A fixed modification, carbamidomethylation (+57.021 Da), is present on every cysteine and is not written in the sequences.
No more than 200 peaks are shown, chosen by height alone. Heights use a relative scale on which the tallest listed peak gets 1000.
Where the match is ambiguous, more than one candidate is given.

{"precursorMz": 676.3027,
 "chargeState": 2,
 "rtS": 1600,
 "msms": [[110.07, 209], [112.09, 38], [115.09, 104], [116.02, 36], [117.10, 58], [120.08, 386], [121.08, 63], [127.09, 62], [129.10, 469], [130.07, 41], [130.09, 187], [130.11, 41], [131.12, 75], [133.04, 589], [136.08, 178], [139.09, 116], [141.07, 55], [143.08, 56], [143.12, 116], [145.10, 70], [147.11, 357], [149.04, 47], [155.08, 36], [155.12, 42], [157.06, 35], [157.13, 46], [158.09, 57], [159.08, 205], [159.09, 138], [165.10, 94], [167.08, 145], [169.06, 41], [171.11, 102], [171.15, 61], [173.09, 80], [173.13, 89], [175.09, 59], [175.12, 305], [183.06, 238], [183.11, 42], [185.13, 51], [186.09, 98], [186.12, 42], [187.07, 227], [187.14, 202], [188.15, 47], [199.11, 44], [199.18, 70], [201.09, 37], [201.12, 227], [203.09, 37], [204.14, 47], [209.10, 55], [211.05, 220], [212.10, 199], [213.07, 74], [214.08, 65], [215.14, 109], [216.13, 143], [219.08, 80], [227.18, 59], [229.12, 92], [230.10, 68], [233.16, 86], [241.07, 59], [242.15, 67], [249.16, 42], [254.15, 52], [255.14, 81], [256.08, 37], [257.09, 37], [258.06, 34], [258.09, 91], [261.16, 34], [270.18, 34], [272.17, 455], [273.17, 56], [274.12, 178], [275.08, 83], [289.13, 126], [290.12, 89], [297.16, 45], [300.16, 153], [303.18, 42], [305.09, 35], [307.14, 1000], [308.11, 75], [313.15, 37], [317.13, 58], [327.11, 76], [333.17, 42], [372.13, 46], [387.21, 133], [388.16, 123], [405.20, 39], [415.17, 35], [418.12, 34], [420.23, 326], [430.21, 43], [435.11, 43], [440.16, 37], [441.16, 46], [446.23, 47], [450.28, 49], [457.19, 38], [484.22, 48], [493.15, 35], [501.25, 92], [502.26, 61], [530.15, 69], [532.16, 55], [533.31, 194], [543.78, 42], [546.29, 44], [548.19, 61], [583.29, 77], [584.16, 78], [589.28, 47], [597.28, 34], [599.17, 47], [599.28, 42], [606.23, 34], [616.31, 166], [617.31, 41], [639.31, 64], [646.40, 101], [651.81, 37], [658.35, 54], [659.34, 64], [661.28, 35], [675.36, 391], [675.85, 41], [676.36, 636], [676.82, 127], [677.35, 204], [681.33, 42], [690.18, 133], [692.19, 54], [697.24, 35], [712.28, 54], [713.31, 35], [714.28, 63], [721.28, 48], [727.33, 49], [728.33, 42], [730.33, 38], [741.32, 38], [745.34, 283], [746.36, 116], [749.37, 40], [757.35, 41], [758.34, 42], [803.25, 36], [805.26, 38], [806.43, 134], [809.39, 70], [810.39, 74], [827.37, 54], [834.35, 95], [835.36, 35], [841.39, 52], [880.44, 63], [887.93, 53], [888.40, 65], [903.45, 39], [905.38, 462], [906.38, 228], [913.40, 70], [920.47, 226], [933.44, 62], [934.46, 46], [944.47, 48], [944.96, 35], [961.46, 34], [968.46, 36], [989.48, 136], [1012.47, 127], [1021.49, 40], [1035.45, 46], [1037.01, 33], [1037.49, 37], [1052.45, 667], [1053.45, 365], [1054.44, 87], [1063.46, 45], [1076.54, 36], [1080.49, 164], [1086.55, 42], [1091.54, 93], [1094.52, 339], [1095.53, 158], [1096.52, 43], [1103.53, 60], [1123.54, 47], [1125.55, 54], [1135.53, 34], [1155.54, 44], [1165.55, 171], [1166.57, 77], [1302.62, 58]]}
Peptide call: DAIFCENTEPR, 99%
Theoretical neutral mass: 1350.5874 Da
Error: +2.5 ppm
Cleavages seen: 8 of 10
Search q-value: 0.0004
From protein: Sorting nexin-14 (SNX14, Q9Y5W7)
Precursor neutral mass: 1350.591 Da
Labelled peaks: imm R-NH3 = 112.09; imm F = 120.08; imm F iso1 = 121.08; imm C(cam) = 133.04; y1-NH3 = 158.09; a2 = 159.08; b2-H2O = 169.06; y1 = 175.12; b2 = 187.07; y2-NH3 = 255.14; y2 = 272.17; y2 iso1 = 273.17; b3 = 300.16; y4 = 502.26; y5-NH3 = 599.28; y5 = 616.31; y5 iso1 = 617.31; y6-H2O = 727.33; y6-H2O iso1 = 728.33; y6 = 745.34; y7 = 905.38; y7 iso1 = 906.38; y8 = 1052.45; y8 iso1 = 1053.45
Looks chimeric with: ASAVTAMGQLSSQGLHAPTSPEHAEAR, charge 4, m/z 676.83; its peaks: y4 = 446.23; y5 = 583.29; y7 = 809.39; y10 = 1094.52; y11 = 1165.55; y12 = 1302.62

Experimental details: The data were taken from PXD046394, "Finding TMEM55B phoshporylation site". Sample: Homo sapiens. Conditions of this sample: strain: U2OS; material: cells; genotype: TMEM55B wild type-GFP expression (adenovirus); extract: GFP pull-down, gel band, chymotrypsin digest. Acquired on Orbitrap Fusion Lumos with HCD.